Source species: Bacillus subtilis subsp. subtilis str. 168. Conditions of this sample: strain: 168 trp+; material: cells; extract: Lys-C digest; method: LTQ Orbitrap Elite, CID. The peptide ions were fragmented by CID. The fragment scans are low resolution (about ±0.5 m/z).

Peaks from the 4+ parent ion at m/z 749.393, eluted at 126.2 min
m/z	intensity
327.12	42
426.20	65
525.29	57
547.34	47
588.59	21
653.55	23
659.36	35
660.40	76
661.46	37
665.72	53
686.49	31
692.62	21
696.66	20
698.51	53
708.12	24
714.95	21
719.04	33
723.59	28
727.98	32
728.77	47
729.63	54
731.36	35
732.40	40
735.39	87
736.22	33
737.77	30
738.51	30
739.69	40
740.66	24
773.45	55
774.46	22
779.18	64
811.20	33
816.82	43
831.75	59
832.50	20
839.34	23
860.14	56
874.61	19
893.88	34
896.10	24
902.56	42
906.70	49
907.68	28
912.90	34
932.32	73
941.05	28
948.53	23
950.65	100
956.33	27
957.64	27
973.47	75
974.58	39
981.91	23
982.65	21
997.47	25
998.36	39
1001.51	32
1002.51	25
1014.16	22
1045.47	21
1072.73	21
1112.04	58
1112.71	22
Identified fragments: -
Match: no reliable match
Neutral mass: 2993.543 Da